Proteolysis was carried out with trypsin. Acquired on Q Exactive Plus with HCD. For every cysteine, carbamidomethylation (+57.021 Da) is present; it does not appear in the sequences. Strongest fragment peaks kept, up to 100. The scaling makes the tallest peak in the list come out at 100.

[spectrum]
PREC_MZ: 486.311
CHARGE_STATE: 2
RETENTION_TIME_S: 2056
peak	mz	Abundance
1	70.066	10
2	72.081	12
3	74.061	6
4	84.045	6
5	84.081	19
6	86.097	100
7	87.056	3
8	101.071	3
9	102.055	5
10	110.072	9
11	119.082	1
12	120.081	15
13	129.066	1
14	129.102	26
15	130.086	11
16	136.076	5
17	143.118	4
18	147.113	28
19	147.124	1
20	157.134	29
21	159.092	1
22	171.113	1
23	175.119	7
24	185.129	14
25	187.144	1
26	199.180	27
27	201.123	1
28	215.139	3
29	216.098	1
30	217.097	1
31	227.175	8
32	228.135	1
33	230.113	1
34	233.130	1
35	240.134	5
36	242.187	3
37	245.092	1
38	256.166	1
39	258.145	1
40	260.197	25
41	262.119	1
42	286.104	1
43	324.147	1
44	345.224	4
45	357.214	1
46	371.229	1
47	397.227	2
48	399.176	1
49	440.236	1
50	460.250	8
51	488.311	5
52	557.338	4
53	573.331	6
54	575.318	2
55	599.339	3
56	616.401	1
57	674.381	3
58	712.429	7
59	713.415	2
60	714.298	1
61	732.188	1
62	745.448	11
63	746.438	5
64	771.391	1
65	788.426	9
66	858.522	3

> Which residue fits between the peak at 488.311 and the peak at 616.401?
Observed difference: 128.090. Matching residue: lysine (K). Residue mass: 128.095.

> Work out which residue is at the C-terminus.
K, that is, lysine.

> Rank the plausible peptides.
- LIEKLDIK - 0.99

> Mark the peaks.
86.097 Imm-L/I | 147.113 y1 | 199.180 a2 | 129.102 y1-H2O | 260.197 y2 | 84.081 Imm-K-NH3 | 130.086 y1-NH3 | 745.448 y6 | 227.175 b2 | 712.429 b6 | 84.045 Imm-E-H2O | 240.134 internal EK-H2O | 102.055 Imm-E | 488.311 y4 | 242.187 y2-H2O | 858.522 y7 | 258.145 internal EK | 616.401 y5 | 371.229 internal IEK | 357.214 y3-H2O

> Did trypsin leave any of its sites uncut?
Yes, 1; the enzyme did not cut after K4.

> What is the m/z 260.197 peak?
Assignment for m/z 260.197: y2, i.e. the last 2 residues (IK), charge 1+.

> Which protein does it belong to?
Elongation factor 2 (EEF2, P13639), residues 315 to 322.

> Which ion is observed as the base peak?
The peak at m/z 86.097 comes from Imm-L/I, that is, the immonium ion of leucine or isoleucine.